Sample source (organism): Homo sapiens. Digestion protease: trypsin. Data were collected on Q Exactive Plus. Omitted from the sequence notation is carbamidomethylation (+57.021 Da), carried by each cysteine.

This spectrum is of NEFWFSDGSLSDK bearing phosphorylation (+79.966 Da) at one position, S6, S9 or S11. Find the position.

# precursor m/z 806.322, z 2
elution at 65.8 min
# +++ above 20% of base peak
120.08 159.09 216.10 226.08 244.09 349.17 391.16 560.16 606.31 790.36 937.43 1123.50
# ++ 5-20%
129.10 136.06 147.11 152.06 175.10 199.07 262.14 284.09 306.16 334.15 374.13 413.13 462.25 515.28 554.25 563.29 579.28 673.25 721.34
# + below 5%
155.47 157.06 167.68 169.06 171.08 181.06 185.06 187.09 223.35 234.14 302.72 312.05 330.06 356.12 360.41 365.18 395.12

The modification sits at S6, so the peptide is NEFWFS[Phospho]DGSLSDK. The site that agrees with y6 at 606.31 and y7 at 721.34 is S6 and not S9. The site that agrees with y3 at 349.17, y6 at 606.31 and y7 at 721.34 is S6 and not S11.

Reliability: 0.99
Labelled peaks:
120.08: immonium F
129.10: y1-H2O
147.11: y1
159.09: immonium W
216.10: a2
226.08: b2-H2O
244.09: b2
262.14: y2
306.16: int(FW-CO)
334.15: int(FW)
349.17: y3
374.13: b3-NH3
391.16: b3
462.25: y4
606.31: y6
721.34: y7
790.36: y8-H3PO4
937.43: y9-H3PO4
1123.50: y10-H3PO4